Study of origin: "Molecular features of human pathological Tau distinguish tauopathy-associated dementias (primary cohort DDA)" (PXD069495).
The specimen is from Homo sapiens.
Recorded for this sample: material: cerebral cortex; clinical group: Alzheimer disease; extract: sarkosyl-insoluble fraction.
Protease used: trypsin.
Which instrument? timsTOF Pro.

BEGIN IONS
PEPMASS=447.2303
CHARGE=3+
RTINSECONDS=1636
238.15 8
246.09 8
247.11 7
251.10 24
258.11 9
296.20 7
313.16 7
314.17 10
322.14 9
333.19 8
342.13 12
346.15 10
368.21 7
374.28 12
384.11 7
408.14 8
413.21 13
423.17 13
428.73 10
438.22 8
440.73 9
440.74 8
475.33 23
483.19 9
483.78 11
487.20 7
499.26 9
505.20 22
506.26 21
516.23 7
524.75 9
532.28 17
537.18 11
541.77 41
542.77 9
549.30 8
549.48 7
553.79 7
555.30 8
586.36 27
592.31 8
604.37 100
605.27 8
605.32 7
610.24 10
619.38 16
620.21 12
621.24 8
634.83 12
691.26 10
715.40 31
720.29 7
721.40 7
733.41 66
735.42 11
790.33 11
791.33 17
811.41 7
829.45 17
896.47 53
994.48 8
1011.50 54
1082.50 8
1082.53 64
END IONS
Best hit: ASVADYEETVKK
Certainty: 99%
Not ruled out: n/a
Modifications: none; Molecular formula: C58H94N14O22; Calculated monoisotopic mass: 1338.6667 Da; Backbone bonds with an ion: 8 of 11; Protein match: Alpha-aminoadipic semialdehyde dehydrogenase (ALDH7A1, P49419); Taxon: Homo sapiens; Specificity: one end was not made by the enzyme; Residues the ladder does not order: S2-V3, V10-K12
Peak identities: 374.28: y3; 475.33: y4; 604.37: y5; 733.41: y6; 896.47: y7; 1011.50: y8; 506.26: y8^2; 1082.53: y9; 541.77: y9^2; 634.83: y11^2; 586.36: y5-H2O; 715.40: y6-H2O; 994.48: y8-NH3; 537.18: DYEE internal